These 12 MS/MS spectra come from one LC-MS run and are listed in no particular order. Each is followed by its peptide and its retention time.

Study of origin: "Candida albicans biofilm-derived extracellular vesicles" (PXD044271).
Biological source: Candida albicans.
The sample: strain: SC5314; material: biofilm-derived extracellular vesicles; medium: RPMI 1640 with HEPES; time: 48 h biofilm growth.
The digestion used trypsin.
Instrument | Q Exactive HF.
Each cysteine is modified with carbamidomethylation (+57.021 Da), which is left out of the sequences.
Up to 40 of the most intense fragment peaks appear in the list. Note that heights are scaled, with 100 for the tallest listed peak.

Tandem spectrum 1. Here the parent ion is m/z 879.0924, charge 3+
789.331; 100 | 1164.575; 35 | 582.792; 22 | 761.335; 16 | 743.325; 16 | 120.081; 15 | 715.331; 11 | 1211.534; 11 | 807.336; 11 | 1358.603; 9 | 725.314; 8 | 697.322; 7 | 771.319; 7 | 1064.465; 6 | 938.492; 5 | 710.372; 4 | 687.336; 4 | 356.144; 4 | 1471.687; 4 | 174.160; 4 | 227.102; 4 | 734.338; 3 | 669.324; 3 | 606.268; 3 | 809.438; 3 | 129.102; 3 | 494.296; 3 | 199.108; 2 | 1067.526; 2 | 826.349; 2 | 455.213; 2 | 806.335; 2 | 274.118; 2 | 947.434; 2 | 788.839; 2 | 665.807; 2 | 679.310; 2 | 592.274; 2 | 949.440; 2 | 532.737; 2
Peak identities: y4 494.296, y6 710.372, y7 809.438, y9 1067.526, y10 1164.575, y10^2+ 582.792, b2 274.118, b8 949.440, b9 1064.465, b9^2+ 532.737, b10 1211.534, b10^2+ 606.268, b11 1358.603, b12 1471.687, y1-H2O 129.102, internal-PEE 356.144, internal-PEEV 455.213, F immonium 120.081
Call: SWGFKEDVDFFIPEEVSEYLAK
Match probability: 99%
RT: 83.9 min

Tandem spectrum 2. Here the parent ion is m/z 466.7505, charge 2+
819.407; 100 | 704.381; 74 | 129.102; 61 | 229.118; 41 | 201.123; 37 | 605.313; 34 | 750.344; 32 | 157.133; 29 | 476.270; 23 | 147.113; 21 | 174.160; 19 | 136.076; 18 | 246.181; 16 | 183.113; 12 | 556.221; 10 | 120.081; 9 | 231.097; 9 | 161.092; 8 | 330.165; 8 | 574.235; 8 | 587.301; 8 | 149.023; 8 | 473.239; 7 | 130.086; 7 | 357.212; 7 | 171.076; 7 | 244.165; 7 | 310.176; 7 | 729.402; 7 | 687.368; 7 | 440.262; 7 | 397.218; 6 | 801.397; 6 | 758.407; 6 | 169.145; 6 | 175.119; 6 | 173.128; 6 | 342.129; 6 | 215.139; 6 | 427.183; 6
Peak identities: y1 147.113, y2 246.181, y4 476.270, y5 605.313, y6 704.381, y7 819.407, b2 229.118, y1-H2O 129.102, y1-NH3 130.086, y3-H2O 357.212, y5-H2O 587.301, y7-H2O 801.397, b3-H2O 310.176, a2 201.123, internal-ET 231.097, internal-VET 330.165
Call: IDVETEVK
Match probability: 99%
RT: 40.0 min

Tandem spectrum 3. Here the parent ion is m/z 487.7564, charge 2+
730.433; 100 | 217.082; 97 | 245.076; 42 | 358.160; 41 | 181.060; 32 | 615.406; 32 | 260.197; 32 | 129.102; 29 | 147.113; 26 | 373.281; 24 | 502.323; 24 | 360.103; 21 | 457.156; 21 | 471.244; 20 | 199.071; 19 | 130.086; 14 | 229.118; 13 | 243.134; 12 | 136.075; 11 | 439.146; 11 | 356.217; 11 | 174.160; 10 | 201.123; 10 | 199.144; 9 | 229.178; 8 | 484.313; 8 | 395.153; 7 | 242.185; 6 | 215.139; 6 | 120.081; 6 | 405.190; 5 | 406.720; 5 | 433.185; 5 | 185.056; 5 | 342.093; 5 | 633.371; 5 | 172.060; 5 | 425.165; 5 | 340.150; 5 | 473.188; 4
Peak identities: y1 147.113, y2 260.197, y3 373.281, y4 502.323, y5 615.406, y6 730.433, b2 245.076, b3 360.103, b4 473.188, y1-H2O 129.102, y1-NH3 130.086, y2-H2O 242.185, y4-H2O 484.313, b3-H2O 342.093, a2 217.082, internal-DL-CO 201.123, internal-LE-CO 215.139, internal-DL 229.118, internal-LE 243.134, internal-EDL-H2O 340.150, internal-LEI 356.217, internal-EDL 358.160, internal-DLEI 471.244
Call: DEDLEILK
Match probability: 98%
RT: 58.0 min

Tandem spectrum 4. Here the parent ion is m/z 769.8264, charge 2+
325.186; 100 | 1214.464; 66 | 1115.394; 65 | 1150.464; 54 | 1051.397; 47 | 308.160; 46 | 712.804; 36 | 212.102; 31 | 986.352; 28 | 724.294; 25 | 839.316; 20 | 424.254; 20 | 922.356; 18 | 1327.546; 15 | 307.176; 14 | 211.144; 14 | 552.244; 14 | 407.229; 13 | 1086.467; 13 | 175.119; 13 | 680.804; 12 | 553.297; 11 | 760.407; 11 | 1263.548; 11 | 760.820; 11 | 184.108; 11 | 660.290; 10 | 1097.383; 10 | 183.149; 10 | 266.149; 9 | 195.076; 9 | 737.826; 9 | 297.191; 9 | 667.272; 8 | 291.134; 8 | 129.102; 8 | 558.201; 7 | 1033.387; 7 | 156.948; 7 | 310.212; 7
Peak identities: y1 175.119, y4 552.244, y5 667.272, y6 724.294, y7 839.316, y8 986.352, y9 1115.394, y9^2+ 558.201, y10 1214.464, y11 1327.546, y12^2+ 712.804, b2 212.102, b3 325.186, b4 424.254, b5 553.297, y6-CH4SO 660.290, y8-CH4SO 922.356, y9-CH4SO 1051.397, y9-H2O 1097.383, y10-CH4SO 1150.464, y11-CH4SO 1263.548, y12-CH4SO^2+ 680.804, b2-NH3 195.076, b3-H2O 307.176, b3-NH3 308.160, b4-NH3 407.229, a2 184.108, a3 297.191, p-CH4SO^2+ 737.826, p-H2O^2+ 760.820, internal-PI-CO 183.149, internal-PI 211.144, internal-PIV 310.212
Call: NPIVEM[+15.9949]DGDEM[+15.9949]TR
Match probability: 99%
RT: 36.8 min

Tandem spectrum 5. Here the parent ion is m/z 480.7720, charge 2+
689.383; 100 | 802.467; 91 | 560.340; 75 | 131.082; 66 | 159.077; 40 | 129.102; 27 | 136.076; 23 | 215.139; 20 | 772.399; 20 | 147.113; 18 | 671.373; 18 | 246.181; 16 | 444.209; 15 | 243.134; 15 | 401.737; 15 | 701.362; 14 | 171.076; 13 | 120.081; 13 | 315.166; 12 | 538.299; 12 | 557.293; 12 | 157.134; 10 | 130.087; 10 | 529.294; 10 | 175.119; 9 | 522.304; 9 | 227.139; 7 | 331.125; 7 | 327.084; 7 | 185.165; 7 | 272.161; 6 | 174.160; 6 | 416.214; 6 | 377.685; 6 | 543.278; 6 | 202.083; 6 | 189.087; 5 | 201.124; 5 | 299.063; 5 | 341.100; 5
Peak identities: y1 147.113, y2 246.181, y5 560.340, y6 689.383, y7 802.467, y7^2+ 401.737, b2 159.077, b3 272.161, y1-H2O 129.102, y1-NH3 130.087, y6-H2O 671.373, a2 131.082, internal-SN 202.083, internal-LE-CO 215.139, internal-LE 243.134, internal-SNI 315.166, internal-ESN 331.125, internal-LESN 444.209
Call: SALESNIVK
Match probability: 99%
RT: 38.6 min

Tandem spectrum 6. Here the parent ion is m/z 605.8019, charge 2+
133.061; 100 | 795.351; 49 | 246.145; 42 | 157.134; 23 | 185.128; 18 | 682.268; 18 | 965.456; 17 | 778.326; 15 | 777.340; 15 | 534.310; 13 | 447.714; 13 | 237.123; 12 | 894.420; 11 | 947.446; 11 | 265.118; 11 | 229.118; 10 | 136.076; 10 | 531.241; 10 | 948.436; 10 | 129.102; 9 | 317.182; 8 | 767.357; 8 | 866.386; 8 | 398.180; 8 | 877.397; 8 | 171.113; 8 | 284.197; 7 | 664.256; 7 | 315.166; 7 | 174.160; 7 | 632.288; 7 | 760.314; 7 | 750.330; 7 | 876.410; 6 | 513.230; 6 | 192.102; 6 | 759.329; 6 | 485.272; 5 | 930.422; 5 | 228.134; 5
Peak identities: y1 133.061, y2 246.145, y3 317.182, b2 265.118, b6 682.268, b7 795.351, b8 894.420, b9 965.456, y2-H2O 228.134, y2-NH3 229.118, b6-H2O 664.256, b7-H2O 777.340, b7-NH3 778.326, b8-H2O 876.410, b8-NH3 877.397, b9-H2O 947.446, b9-NH3 948.436, a2 237.123, a7 767.357, internal-AI-CO 157.134, internal-VA 171.113, internal-AI 185.128, internal-IVA 284.197, internal-SNI 315.166, Y immonium 136.076
Call: YTSESNIVAIN
Match probability: 99%
RT: 54.9 min

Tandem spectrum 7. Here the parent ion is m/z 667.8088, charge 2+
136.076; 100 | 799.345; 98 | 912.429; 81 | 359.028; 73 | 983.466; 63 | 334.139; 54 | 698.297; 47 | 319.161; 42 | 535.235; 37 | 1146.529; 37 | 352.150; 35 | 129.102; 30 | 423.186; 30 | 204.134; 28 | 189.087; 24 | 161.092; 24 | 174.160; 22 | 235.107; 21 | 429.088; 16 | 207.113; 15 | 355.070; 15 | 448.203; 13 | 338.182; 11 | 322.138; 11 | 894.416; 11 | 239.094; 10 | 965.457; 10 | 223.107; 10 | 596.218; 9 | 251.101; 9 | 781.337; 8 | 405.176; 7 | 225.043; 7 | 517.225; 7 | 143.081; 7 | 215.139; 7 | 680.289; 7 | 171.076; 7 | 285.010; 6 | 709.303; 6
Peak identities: y2 204.134, y3 319.161, y4 448.203, y5 535.235, y6 698.297, y7 799.345, y8 912.429, y9 983.466, y10 1146.529, b2 189.087, b3 352.150, b4 423.186, y1-H2O 129.102, y5-H2O 517.225, y6-H2O 680.289, y7-H2O 781.337, y8-H2O 894.416, y9-H2O 965.457, b2-H2O 171.076, b3-H2O 334.139, b4-H2O 405.176, a2 161.092, internal-YA-CO 207.113, internal-LT 215.139, internal-SY-CO 223.107, internal-YA 235.107, internal-SY 251.101, internal-SYA 322.138, Y immonium 136.076
Call: TSYALTYSEDGK
Match probability: 99%
RT: 44.4 min

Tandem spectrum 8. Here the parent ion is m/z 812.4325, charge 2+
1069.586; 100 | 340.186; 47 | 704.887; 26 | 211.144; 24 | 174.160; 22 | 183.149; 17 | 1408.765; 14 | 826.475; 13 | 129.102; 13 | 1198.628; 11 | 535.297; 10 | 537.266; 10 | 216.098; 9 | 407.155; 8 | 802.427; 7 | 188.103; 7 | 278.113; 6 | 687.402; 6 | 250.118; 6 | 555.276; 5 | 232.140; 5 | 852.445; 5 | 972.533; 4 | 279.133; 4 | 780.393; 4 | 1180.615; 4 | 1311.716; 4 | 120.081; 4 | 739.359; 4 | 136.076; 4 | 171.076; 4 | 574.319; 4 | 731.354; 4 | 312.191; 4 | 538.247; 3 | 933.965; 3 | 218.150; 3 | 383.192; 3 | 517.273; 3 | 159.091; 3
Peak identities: y2 218.150, y5 574.319, y6 687.402, y7 802.427, y9 972.533, y10 1069.586, y10^2+ 535.297, y11 1198.628, y12 1311.716, y13 1408.765, y13^2+ 704.887, b2 216.098, b5 555.276, y1-H2O 129.102, y11-H2O 1180.615, b5-H2O 537.266, b5-NH3 538.247, a2 188.103, internal-PL-CO 183.149, internal-PL 211.144, internal-TPL 312.191, internal-PLE 340.186, internal-PGLD 383.192
Call: NTPLEPGLDLNEIAK
Match probability: 99%
RT: 64.1 min

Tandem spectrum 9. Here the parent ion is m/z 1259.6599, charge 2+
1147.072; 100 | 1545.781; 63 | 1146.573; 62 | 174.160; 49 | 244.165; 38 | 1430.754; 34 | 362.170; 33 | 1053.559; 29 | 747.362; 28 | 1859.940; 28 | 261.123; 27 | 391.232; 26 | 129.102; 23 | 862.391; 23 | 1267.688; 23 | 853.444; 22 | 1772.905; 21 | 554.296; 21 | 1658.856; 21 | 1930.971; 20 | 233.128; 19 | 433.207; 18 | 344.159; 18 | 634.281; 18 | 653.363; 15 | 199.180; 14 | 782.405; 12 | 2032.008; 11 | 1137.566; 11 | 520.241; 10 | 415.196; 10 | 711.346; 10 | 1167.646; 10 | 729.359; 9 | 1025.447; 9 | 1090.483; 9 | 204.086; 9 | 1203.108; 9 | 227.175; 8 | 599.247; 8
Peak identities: y2 244.165, y3 391.232, y4 554.296, y5 653.363, y6 782.405, y7 853.444, y9 1053.559, y11 1267.688, y12 1430.754, y13 1545.781, y14 1658.856, y15 1772.905, y16 1859.940, y17 1930.971, y18 2032.008, y20^2+ 1146.573, y21^2+ 1203.108, b2 227.175, y1-H2O 129.102, y20-H2O^2+ 1137.566, a2 199.180, internal-PY-CO 233.128, internal-PY 261.123, internal-PYT-H2O 344.159, internal-PYT 362.170, internal-PYTA 433.207, internal-PYTAS 520.241, internal-PYTASN 634.281, y20^2+ isotope 1147.072
Call: LIPYTASNIDYTITVAEVYFPK
Match probability: 99%
RT: 84.2 min

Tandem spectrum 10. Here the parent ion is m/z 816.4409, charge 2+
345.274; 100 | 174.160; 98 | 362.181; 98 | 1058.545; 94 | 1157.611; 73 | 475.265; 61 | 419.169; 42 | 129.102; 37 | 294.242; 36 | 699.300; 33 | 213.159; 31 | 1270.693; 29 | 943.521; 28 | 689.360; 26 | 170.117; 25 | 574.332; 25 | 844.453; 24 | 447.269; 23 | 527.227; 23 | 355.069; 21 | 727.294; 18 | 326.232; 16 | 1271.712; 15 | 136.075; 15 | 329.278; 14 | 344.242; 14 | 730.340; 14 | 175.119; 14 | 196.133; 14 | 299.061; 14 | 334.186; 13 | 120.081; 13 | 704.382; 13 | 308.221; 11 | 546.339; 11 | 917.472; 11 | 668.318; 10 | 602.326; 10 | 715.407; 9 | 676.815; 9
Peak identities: y1 175.119, y5 602.326, y6 715.407, y7 844.453, y8 943.521, y9 1058.545, y10 1157.611, y11 1270.693, y12^2+ 704.382, b3 362.181, b4 475.265, b5 574.332, b6 689.360, b8 917.472, a3 334.186, a4 447.269, a5 546.339, internal-LV 213.159
Call: [-17.0265]-QLHLVDVEINALER
Match probability: 99%
RT: 74.9 min

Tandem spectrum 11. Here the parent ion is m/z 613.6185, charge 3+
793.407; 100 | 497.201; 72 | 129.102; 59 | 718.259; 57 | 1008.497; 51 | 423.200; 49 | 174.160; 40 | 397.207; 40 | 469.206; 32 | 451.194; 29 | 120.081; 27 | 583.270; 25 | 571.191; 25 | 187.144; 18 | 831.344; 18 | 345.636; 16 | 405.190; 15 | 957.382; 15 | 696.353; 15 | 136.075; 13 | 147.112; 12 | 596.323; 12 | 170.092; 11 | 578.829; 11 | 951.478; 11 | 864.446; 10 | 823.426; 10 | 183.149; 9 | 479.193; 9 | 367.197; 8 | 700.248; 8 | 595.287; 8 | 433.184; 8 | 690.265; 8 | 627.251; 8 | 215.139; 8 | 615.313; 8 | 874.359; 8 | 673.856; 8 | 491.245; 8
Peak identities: y1 147.112, y3 367.197, y5 583.270, y6 696.353, y7 793.407, y7^2+ 397.207, y8 864.446, y9 951.478, y10 1008.497, b5 571.191, b6 718.259, b7 831.344, y1-H2O 129.102, b6-H2O 700.248, b9-H2O 957.382, b9-H2O^2+ 479.193, a6 690.265, F immonium 120.081, Y immonium 136.075
Call: GHTDCFIGSAPLSEGYK
Match probability: 99%
RT: 48.1 min

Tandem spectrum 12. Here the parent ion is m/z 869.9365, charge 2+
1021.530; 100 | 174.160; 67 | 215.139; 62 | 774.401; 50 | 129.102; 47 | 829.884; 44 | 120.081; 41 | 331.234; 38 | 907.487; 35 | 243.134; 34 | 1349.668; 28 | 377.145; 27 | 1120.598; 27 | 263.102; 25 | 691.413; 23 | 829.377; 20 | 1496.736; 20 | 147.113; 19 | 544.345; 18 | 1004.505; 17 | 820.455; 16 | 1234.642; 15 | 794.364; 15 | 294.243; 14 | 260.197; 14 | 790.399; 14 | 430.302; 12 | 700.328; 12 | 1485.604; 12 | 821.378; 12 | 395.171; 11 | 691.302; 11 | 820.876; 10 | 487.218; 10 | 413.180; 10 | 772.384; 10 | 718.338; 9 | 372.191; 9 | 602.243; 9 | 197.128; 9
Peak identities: y1 147.113, y2 260.197, y3 331.234, y4 430.302, y5 544.345, y6 691.413, y7 820.455, y8 907.487, y9 1021.530, y10 1120.598, y11 1234.642, y12 1349.668, y13 1496.736, b2 243.134, b6 718.338, y1-H2O 129.102, y9-NH3 1004.505, b3-H2O 372.191, b4-H2O 487.218, b5-NH3 602.243, b6-H2O 700.328, a2 215.139, internal-FD 263.102, internal-FDN 377.145, F immonium 120.081
Call: EIFDNVNSEFNVALK
Match probability: 99%
RT: 69.5 min